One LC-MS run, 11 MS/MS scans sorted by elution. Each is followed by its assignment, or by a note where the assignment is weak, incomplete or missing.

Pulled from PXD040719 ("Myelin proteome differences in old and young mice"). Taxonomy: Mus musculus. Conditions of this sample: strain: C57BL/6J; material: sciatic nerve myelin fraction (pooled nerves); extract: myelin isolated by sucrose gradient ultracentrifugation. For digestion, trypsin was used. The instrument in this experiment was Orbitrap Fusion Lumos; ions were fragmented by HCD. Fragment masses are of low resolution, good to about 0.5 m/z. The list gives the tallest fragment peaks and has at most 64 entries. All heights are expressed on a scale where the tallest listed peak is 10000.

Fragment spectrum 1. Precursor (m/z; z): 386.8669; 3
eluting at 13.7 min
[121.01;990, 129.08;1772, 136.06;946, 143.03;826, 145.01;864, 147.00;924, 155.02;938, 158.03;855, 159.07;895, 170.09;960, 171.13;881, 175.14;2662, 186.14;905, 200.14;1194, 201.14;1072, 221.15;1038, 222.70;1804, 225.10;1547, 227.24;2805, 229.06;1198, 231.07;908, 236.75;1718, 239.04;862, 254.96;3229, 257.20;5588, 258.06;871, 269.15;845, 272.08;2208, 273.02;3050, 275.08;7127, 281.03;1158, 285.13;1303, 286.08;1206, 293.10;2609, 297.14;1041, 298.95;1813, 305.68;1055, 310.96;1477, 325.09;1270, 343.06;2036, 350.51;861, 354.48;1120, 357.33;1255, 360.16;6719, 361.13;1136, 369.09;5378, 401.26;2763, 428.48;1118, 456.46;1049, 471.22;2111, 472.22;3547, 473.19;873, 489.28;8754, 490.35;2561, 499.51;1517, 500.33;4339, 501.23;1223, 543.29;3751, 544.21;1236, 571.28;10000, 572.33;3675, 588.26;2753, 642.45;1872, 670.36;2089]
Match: DREVAVEGQR
Reliability: 99%
Precursor mass error: -0.0 ppm | Species: Mus musculus
Identified fragments:
[121.01;990 <none>, 129.08;1772 <none>, 136.06;946 <none>, 143.03;826 <none>, 145.01;864 <none>, 147.00;924 <none>, 155.02;938 <none>, 158.03;855 <none>, 159.07;895 <none>, 170.09;960 <none>, 171.13;881 <none>, 175.14;2662 <y1>, 186.14;905 <none>, 200.14;1194 <none>, 201.14;1072 <none>, 221.15;1038 <none>, 222.70;1804 <none>, 225.10;1547 <none>, 227.24;2805 <none>, 229.06;1198 <none>, 231.07;908 <none>, 236.75;1718 <none>, 239.04;862 <none>, 254.96;3229 <none>, 257.20;5588 <none>, 258.06;871 <none>, 269.15;845 <none>, 272.08;2208 <b2>, 273.02;3050 <none>, 275.08;7127 <none>, 281.03;1158 <none>, 285.13;1303 <y2-18>, 286.08;1206 <none>, 293.10;2609 <none>, 297.14;1041 <none>, 298.95;1813 <none>, 305.68;1055 <none>, 310.96;1477 <none>, 325.09;1270 <none>, 343.06;2036 <none>, 350.51;861 <none>, 354.48;1120 <none>, 357.33;1255 <none>, 360.16;6719 <y3>, 361.13;1136 <y3 M+1>, 369.09;5378 <none>, 401.26;2763 <b3>, 428.48;1118 <none>, 456.46;1049 <none>, 471.22;2111 <y4-18>, 472.22;3547 <y4-17 or a4>, 473.19;873 <none>, 489.28;8754 <y4>, 490.35;2561 <y4 M+1>, 499.51;1517 <none>, 500.33;4339 <b4>, 501.23;1223 <b4 M+1>, 543.29;3751 <none>, 544.21;1236 <none>, 571.28;10000 <b5>, 572.33;3675 <b5 M+1>, 588.26;2753 <y5>, 642.45;1872 <none>, 670.36;2089 <b6>]

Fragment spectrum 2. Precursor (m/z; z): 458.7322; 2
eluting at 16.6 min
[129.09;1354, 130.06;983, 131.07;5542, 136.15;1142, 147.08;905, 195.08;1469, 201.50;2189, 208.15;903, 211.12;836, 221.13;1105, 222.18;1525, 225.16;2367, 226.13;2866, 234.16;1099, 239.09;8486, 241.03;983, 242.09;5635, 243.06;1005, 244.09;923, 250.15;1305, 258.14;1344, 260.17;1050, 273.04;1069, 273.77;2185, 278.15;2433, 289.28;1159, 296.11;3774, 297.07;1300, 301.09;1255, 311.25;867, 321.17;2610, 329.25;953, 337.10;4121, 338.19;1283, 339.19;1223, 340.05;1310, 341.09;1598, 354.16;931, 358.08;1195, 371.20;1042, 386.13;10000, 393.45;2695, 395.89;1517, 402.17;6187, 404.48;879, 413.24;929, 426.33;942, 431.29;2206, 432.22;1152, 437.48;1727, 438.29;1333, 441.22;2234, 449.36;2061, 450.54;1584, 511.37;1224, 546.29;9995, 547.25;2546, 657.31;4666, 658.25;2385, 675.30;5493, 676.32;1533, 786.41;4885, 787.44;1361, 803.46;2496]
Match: LQEPQACK
Reliability: 99%
Precursor mass error: +1.6 ppm | Species: Mus musculus
Identified fragments:
[129.09;1354 <y1-18>, 130.06;983 <none>, 131.07;5542 <none>, 136.15;1142 <none>, 147.08;905 <y1>, 195.08;1469 <none>, 201.50;2189 <none>, 208.15;903 <none>, 211.12;836 <none>, 221.13;1105 <none>, 222.18;1525 <none>, 225.16;2367 <b2-17 or y4^2+>, 226.13;2866 <none>, 234.16;1099 <none>, 239.09;8486 <none>, 241.03;983 <none>, 242.09;5635 <b2>, 243.06;1005 <none>, 244.09;923 <none>, 250.15;1305 <y2>, 258.14;1344 <none>, 260.17;1050 <none>, 273.04;1069 <none>, 273.77;2185 <y5^2+>, 278.15;2433 <none>, 289.28;1159 <none>, 296.11;3774 <none>, 297.07;1300 <none>, 301.09;1255 <none>, 311.25;867 <none>, 321.17;2610 <y3>, 329.25;953 <none>, 337.10;4121 <none>, 338.19;1283 <none>, 339.19;1223 <none>, 340.05;1310 <none>, 341.09;1598 <none>, 354.16;931 <b3-17>, 358.08;1195 <none>, 371.20;1042 <b3>, 386.13;10000 <none>, 393.45;2695 <none>, 395.89;1517 <none>, 402.17;6187 <y7^2+>, 404.48;879 <none>, 413.24;929 <none>, 426.33;942 <none>, 431.29;2206 <none>, 432.22;1152 <none>, 437.48;1727 <none>, 438.29;1333 <none>, 441.22;2234 <none>, 449.36;2061 <y4>, 450.54;1584 <none>, 511.37;1224 <none>, 546.29;9995 <y5>, 547.25;2546 <y5 M+1>, 657.31;4666 <none>, 658.25;2385 <none>, 675.30;5493 <y6>, 676.32;1533 <y6 M+1>, 786.41;4885 <none>, 787.44;1361 <none>, 803.46;2496 <y7>]

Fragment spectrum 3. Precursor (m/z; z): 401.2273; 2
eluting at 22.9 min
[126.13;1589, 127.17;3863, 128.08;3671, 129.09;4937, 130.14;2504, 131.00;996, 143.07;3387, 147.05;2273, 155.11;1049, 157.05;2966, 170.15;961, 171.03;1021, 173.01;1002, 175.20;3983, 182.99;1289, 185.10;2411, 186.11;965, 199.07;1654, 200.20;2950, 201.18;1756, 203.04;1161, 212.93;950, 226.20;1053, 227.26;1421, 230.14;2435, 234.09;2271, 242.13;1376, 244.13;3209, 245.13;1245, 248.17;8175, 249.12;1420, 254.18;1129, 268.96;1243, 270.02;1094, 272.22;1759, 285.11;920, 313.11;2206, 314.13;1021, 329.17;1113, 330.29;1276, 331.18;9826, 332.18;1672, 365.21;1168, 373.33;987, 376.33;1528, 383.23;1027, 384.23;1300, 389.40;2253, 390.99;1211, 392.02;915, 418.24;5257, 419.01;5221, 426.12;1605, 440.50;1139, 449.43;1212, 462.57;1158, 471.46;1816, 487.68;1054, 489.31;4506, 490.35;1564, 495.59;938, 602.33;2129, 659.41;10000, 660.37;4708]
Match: QAALSSPK
Reliability: 98%
Precursor mass error: +1.0 ppm | Species: Mus musculus
Identified fragments:
[126.13;1589 <none>, 127.17;3863 <none>, 128.08;3671 <none>, 129.09;4937 <y1-18>, 130.14;2504 <none>, 131.00;996 <none>, 143.07;3387 <none>, 147.05;2273 <y1>, 155.11;1049 <none>, 157.05;2966 <none>, 170.15;961 <none>, 171.03;1021 <none>, 173.01;1002 <none>, 175.20;3983 <none>, 182.99;1289 <b2-17>, 185.10;2411 <none>, 186.11;965 <none>, 199.07;1654 <none>, 200.20;2950 <b2>, 201.18;1756 <none>, 203.04;1161 <none>, 212.93;950 <none>, 226.20;1053 <none>, 227.26;1421 <none>, 230.14;2435 <none>, 234.09;2271 <none>, 242.13;1376 <none>, 244.13;3209 <y2>, 245.13;1245 <none>, 248.17;8175 <none>, 249.12;1420 <none>, 254.18;1129 <b3-17>, 268.96;1243 <none>, 270.02;1094 <none>, 272.22;1759 <none>, 285.11;920 <none>, 313.11;2206 <none>, 314.13;1021 <none>, 329.17;1113 <none>, 330.29;1276 <none>, 331.18;9826 <y3>, 332.18;1672 <none>, 365.21;1168 <none>, 373.33;987 <none>, 376.33;1528 <none>, 383.23;1027 <none>, 384.23;1300 <b4>, 389.40;2253 <none>, 390.99;1211 <none>, 392.02;915 <none>, 418.24;5257 <y4>, 419.01;5221 <none>, 426.12;1605 <none>, 440.50;1139 <none>, 449.43;1212 <none>, 462.57;1158 <none>, 471.46;1816 <none>, 487.68;1054 <none>, 489.31;4506 <none>, 490.35;1564 <none>, 495.59;938 <none>, 602.33;2129 <y6>, 659.41;10000 <none>, 660.37;4708 <none>]

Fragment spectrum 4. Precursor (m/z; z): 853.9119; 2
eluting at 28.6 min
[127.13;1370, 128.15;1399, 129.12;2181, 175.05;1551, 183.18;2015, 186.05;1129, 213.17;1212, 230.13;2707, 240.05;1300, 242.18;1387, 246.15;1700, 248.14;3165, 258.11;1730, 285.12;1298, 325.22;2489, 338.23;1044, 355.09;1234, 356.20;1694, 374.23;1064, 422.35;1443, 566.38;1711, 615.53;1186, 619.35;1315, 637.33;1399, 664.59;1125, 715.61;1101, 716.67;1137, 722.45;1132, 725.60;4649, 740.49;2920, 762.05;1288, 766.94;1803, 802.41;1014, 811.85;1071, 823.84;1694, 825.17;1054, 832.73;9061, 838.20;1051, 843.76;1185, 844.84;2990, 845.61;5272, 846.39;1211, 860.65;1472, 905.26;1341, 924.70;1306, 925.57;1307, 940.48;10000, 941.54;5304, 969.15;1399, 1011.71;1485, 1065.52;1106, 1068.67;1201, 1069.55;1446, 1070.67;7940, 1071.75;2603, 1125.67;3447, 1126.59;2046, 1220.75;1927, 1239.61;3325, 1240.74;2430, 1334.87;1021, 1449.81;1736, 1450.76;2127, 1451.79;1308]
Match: QEPLNGGAPCPPLEER
Reliability: 99%
Precursor mass error: -0.1 ppm | Species: Mus musculus
Identified fragments:
[127.13;1370 <none>, 128.15;1399 <none>, 129.12;2181 <none>, 175.05;1551 <y1>, 183.18;2015 <none>, 186.05;1129 <none>, 213.17;1212 <none>, 230.13;2707 <a2>, 240.05;1300 <b2-18>, 242.18;1387 <none>, 246.15;1700 <none>, 248.14;3165 <none>, 258.11;1730 <b2>, 285.12;1298 <none>, 325.22;2489 <none>, 338.23;1044 <b3-17>, 355.09;1234 <b3>, 356.20;1694 <none>, 374.23;1064 <none>, 422.35;1443 <none>, 566.38;1711 <none>, 615.53;1186 <none>, 619.35;1315 <none>, 637.33;1399 <none>, 664.59;1125 <none>, 715.61;1101 <none>, 716.67;1137 <none>, 722.45;1132 <y6-18>, 725.60;4649 <y14^2+>, 740.49;2920 <y6>, 762.05;1288 <none>, 766.94;1803 <none>, 802.41;1014 <none>, 811.85;1071 <none>, 823.84;1694 <none>, 825.17;1054 <none>, 832.73;9061 <none>, 838.20;1051 <none>, 843.76;1185 <none>, 844.84;2990 <parent-18^2+>, 845.61;5272 <none>, 846.39;1211 <none>, 860.65;1472 <none>, 905.26;1341 <none>, 924.70;1306 <none>, 925.57;1307 <none>, 940.48;10000 <y8>, 941.54;5304 <y8 M+1>, 969.15;1399 <none>, 1011.71;1485 <y9>, 1065.52;1106 <none>, 1068.67;1201 <y10>, 1069.55;1446 <none>, 1070.67;7940 <none>, 1071.75;2603 <none>, 1125.67;3447 <y11>, 1126.59;2046 <y11 M+1>, 1220.75;1927 <none>, 1239.61;3325 <y12>, 1240.74;2430 <y12 M+1>, 1334.87;1021 <none>, 1449.81;1736 <y14>, 1450.76;2127 <none>, 1451.79;1308 <none>]

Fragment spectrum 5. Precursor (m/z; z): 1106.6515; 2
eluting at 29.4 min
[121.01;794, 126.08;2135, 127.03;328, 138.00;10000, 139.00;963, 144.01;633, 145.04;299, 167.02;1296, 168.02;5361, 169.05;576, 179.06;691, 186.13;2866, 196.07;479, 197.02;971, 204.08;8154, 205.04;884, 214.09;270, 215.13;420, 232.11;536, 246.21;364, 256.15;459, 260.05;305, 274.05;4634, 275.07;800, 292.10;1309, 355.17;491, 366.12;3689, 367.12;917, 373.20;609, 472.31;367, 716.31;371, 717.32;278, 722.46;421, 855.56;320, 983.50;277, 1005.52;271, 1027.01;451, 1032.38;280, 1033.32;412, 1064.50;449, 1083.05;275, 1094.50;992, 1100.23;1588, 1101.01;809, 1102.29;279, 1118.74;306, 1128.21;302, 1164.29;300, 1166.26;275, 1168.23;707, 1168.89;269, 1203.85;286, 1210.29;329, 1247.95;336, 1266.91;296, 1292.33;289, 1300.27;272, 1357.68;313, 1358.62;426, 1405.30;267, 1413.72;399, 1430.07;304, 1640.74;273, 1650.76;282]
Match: unassigned

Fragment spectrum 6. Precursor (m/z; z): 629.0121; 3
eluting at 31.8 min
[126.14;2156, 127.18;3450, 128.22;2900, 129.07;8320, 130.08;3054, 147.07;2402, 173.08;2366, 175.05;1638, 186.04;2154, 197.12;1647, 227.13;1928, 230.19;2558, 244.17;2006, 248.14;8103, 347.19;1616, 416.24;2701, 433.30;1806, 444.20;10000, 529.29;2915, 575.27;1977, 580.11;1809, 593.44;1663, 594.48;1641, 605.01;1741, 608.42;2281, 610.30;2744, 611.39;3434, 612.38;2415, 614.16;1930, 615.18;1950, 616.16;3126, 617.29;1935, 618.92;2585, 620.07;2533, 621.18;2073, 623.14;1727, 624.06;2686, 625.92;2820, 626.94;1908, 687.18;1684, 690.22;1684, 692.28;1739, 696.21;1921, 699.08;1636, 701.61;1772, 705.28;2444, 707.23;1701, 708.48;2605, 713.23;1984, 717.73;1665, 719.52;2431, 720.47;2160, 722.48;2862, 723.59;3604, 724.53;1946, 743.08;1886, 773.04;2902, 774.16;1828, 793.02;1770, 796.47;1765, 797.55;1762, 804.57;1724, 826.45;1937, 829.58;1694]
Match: KVITAFNDGLNHLDSLK
Reliability: 60%
Next best: another sequence or form (40%)
Identified fragments:
[126.14;2156 <none>, 127.18;3450 <none>, 128.22;2900 <none>, 129.07;8320 <y1-18>, 130.08;3054 <none>, 147.07;2402 <y1>, 173.08;2366 <none>, 175.05;1638 <none>, 186.04;2154 <none>, 197.12;1647 <none>, 227.13;1928 <none>, 230.19;2558 <none>, 244.17;2006 <none>, 248.14;8103 <none>, 347.19;1616 <y3>, 416.24;2701 <none>, 433.30;1806 <none>, 444.20;10000 <none>, 529.29;2915 <none>, 575.27;1977 <y5>, 580.11;1809 <none>, 593.44;1663 <none>, 594.48;1641 <none>, 605.01;1741 <none>, 608.42;2281 <none>, 610.30;2744 <none>, 611.39;3434 <none>, 612.38;2415 <none>, 614.16;1930 <none>, 615.18;1950 <none>, 616.16;3126 <none>, 617.29;1935 <none>, 618.92;2585 <none>, 620.07;2533 <none>, 621.18;2073 <none>, 623.14;1727 <parent-18^3+>, 624.06;2686 <none>, 625.92;2820 <none>, 626.94;1908 <none>, 687.18;1684 <y12^2+>, 690.22;1684 <none>, 692.28;1739 <none>, 696.21;1921 <none>, 699.08;1636 <none>, 701.61;1772 <none>, 705.28;2444 <none>, 707.23;1701 <none>, 708.48;2605 <none>, 713.23;1984 <none>, 717.73;1665 <none>, 719.52;2431 <none>, 720.47;2160 <none>, 722.48;2862 <y13^2+>, 723.59;3604 <none>, 724.53;1946 <none>, 743.08;1886 <none>, 773.04;2902 <y14^2+>, 774.16;1828 <none>, 793.02;1770 <none>, 796.47;1765 <none>, 797.55;1762 <none>, 804.57;1724 <none>, 826.45;1937 <y7>, 829.58;1694 <y15^2+>]

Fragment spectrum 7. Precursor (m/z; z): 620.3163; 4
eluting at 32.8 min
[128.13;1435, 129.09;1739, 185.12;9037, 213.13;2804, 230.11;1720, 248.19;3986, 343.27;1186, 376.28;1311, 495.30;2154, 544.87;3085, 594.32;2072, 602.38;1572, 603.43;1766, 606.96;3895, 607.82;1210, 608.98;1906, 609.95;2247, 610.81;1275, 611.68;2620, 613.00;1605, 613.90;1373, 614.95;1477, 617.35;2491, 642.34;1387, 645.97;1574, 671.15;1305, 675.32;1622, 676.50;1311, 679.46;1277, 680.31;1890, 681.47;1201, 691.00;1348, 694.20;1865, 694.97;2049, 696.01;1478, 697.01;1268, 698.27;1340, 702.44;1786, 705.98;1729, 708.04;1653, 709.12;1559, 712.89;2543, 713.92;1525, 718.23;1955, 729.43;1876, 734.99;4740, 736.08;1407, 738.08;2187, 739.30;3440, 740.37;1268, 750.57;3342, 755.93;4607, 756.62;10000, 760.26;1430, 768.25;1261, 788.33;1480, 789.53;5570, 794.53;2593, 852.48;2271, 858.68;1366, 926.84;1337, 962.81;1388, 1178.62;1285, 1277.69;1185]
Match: LVNDLAHQLAISDVHLSM(+15.99)ENSR
Reliability: 99%
Precursor mass error: +1.1 ppm
Identified fragments:
[128.13;1435 <none>, 129.09;1739 <none>, 185.12;9037 <a2>, 213.13;2804 <b2>, 230.11;1720 <none>, 248.19;3986 <none>, 343.27;1186 <none>, 376.28;1311 <y3>, 495.30;2154 <y8^2+>, 544.87;3085 <y9^2+>, 594.32;2072 <none>, 602.38;1572 <y10^2+>, 603.43;1766 <none>, 606.96;3895 <none>, 607.82;1210 <none>, 608.98;1906 <none>, 609.95;2247 <b17^3+>, 610.81;1275 <none>, 611.68;2620 <none>, 613.00;1605 <none>, 613.90;1373 <none>, 614.95;1477 <none>, 617.35;2491 <none>, 642.34;1387 <none>, 645.97;1574 <y11^2+>, 671.15;1305 <none>, 675.32;1622 <none>, 676.50;1311 <none>, 679.46;1277 <none>, 680.31;1890 <none>, 681.47;1201 <none>, 691.00;1348 <none>, 694.20;1865 <none>, 694.97;2049 <none>, 696.01;1478 <none>, 697.01;1268 <none>, 698.27;1340 <none>, 702.44;1786 <y12^2+>, 705.98;1729 <none>, 708.04;1653 <none>, 709.12;1559 <none>, 712.89;2543 <none>, 713.92;1525 <none>, 718.23;1955 <y19^3+>, 729.43;1876 <none>, 734.99;4740 <none>, 736.08;1407 <none>, 738.08;2187 <y13^2+>, 739.30;3440 <y6>, 740.37;1268 <y6 M+1>, 750.57;3342 <none>, 755.93;4607 <y20^3+>, 756.62;10000 <none>, 760.26;1430 <none>, 768.25;1261 <none>, 788.33;1480 <none>, 789.53;5570 <y21^3+>, 794.53;2593 <y14^2+>, 852.48;2271 <y7>, 858.68;1366 <y15^2+>, 926.84;1337 <y16^2+>, 962.81;1388 <y17^2+>, 1178.62;1285 <none>, 1277.69;1185 <none>]

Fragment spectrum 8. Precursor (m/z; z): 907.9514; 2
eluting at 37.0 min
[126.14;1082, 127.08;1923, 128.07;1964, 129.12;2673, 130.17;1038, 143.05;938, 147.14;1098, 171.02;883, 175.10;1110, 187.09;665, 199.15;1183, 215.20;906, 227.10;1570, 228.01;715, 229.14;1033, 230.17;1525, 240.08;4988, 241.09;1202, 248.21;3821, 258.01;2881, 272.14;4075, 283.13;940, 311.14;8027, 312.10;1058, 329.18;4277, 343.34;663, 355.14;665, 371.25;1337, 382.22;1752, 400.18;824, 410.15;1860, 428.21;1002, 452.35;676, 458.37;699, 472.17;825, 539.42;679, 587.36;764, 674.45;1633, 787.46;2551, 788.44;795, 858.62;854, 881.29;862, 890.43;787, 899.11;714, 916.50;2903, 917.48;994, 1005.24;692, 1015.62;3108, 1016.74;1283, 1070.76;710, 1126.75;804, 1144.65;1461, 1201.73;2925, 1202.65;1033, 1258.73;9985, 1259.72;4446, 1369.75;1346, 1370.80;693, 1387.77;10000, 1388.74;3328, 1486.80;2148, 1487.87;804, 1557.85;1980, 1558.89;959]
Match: EQAVEGGEVELSCLVPR
Reliability: 99%
Precursor mass error: +0.1 ppm | Species: Mus musculus
Identified fragments:
[126.14;1082 <none>, 127.08;1923 <none>, 128.07;1964 <none>, 129.12;2673 <none>, 130.17;1038 <none>, 143.05;938 <none>, 147.14;1098 <none>, 171.02;883 <none>, 175.10;1110 <y1>, 187.09;665 <none>, 199.15;1183 <none>, 215.20;906 <none>, 227.10;1570 <none>, 228.01;715 <none>, 229.14;1033 <none>, 230.17;1525 <a2>, 240.08;4988 <b2-18>, 241.09;1202 <none>, 248.21;3821 <none>, 258.01;2881 <b2>, 272.14;4075 <y2>, 283.13;940 <none>, 311.14;8027 <b3-18>, 312.10;1058 <none>, 329.18;4277 <b3>, 343.34;663 <none>, 355.14;665 <none>, 371.25;1337 <y3>, 382.22;1752 <none>, 400.18;824 <a4>, 410.15;1860 <b4-18>, 428.21;1002 <b4>, 452.35;676 <none>, 458.37;699 <none>, 472.17;825 <none>, 539.42;679 <b5-18>, 587.36;764 <y5>, 674.45;1633 <y6>, 787.46;2551 <y7>, 788.44;795 <y7 M+1>, 858.62;854 <none>, 881.29;862 <none>, 890.43;787 <none>, 899.11;714 <parent-18^2+>, 916.50;2903 <y8>, 917.48;994 <y8 M+1>, 1005.24;692 <none>, 1015.62;3108 <y9>, 1016.74;1283 <y9 M+1>, 1070.76;710 <none>, 1126.75;804 <none>, 1144.65;1461 <y10>, 1201.73;2925 <y11>, 1202.65;1033 <y11 M+1>, 1258.73;9985 <y12>, 1259.72;4446 <y12 M+1>, 1369.75;1346 <y13-18>, 1370.80;693 <none>, 1387.77;10000 <y13>, 1388.74;3328 <y13 M+1>, 1486.80;2148 <y14>, 1487.87;804 <y14 M+1>, 1557.85;1980 <y15>, 1558.89;959 <y15 M+1>]

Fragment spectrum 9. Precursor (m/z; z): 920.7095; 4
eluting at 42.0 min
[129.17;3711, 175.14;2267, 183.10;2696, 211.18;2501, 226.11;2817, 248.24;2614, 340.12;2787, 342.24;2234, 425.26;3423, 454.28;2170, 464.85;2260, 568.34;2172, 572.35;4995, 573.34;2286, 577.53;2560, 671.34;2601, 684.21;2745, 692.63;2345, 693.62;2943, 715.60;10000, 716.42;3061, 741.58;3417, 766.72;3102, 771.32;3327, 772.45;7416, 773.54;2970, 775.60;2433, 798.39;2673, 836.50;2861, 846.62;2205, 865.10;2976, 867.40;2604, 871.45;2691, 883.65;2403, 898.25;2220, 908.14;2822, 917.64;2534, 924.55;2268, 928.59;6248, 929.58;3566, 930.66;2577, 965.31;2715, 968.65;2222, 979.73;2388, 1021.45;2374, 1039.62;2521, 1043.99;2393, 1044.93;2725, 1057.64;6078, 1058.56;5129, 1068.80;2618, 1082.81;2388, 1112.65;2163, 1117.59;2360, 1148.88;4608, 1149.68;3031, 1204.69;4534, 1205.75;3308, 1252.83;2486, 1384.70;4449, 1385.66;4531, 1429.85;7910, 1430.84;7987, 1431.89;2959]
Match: GMNALHVLEM(+15.99)SANPLENNGIEPGAFEGVTVFHIR
Reliability: 85%
Next best: GM(+15.99)NALHVLEMSANPLENNGIEPGAFEGVTVFHIR (10%)
Precursor mass error: +4.5 ppm | Species: Mus musculus
Identified fragments for the leading candidate:
[129.17;3711 <none>, 175.14;2267 <y1>, 183.10;2696 <none>, 211.18;2501 <none>, 226.11;2817 <none>, 248.24;2614 <none>, 340.12;2787 <none>, 342.24;2234 <none>, 425.26;3423 <y3>, 454.28;2170 <none>, 464.85;2260 <y8^2+>, 568.34;2172 <none>, 572.35;4995 <y4>, 573.34;2286 <y4 M+1>, 577.53;2560 <none>, 671.34;2601 <y5>, 684.21;2745 <none>, 692.63;2345 <none>, 693.62;2943 <none>, 715.60;10000 <y13^2+>, 716.42;3061 <none>, 741.58;3417 <b14^2+>, 766.72;3102 <none>, 771.32;3327 <none>, 772.45;7416 <y6>, 773.54;2970 <y6 M+1>, 775.60;2433 <none>, 798.39;2673 <b15^2+ or y22-18^3+>, 836.50;2861 <b8>, 846.62;2205 <none>, 865.10;2976 <y16^2+>, 867.40;2604 <none>, 871.45;2691 <y7>, 883.65;2403 <none>, 898.25;2220 <none>, 908.14;2822 <none>, 917.64;2534 <none>, 924.55;2268 <none>, 928.59;6248 <y8>, 929.58;3566 <y8 M+1>, 930.66;2577 <none>, 965.31;2715 <none>, 968.65;2222 <none>, 979.73;2388 <none>, 1021.45;2374 <none>, 1039.62;2521 <y9-18>, 1043.99;2393 <y19^2+>, 1044.93;2725 <none>, 1057.64;6078 <y9>, 1058.56;5129 <y9 M+1>, 1068.80;2618 <none>, 1082.81;2388 <none>, 1112.65;2163 <b10>, 1117.59;2360 <none>, 1148.88;4608 <y21^2+>, 1149.68;3031 <none>, 1204.69;4534 <y10>, 1205.75;3308 <none>, 1252.83;2486 <none>, 1384.70;4449 <b13>, 1385.66;4531 <b13 M+1>, 1429.85;7910 <y13>, 1430.84;7987 <y13 M+1>, 1431.89;2959 <none>]

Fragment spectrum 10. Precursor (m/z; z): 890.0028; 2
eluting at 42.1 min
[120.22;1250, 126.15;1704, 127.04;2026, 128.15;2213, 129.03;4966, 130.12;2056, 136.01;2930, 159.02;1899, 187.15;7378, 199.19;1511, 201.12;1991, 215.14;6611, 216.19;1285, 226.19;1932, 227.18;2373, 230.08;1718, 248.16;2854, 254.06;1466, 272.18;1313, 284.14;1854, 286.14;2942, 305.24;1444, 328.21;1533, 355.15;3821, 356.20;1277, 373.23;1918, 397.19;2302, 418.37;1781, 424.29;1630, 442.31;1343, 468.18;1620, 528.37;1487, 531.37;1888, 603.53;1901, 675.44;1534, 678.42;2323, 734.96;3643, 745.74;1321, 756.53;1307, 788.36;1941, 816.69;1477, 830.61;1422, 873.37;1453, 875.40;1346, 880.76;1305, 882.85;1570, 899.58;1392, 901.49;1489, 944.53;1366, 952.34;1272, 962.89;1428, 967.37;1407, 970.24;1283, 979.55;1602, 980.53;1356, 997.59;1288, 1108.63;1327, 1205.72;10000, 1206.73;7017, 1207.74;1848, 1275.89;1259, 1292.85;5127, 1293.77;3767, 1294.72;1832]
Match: no reliable match

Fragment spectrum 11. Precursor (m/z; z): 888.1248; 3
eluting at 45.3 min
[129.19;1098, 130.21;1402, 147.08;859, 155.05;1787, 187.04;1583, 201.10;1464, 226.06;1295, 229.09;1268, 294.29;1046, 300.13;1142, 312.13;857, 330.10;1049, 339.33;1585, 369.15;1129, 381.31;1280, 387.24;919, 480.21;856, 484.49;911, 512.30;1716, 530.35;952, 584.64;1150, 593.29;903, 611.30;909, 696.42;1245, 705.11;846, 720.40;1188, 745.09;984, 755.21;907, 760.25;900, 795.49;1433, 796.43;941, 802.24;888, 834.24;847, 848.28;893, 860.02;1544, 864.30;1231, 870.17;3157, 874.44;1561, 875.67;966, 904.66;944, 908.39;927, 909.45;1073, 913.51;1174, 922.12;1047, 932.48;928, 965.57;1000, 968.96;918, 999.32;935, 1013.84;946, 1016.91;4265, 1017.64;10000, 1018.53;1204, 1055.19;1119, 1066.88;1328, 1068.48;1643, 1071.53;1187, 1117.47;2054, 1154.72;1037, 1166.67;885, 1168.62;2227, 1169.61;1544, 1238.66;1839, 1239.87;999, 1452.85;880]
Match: unassigned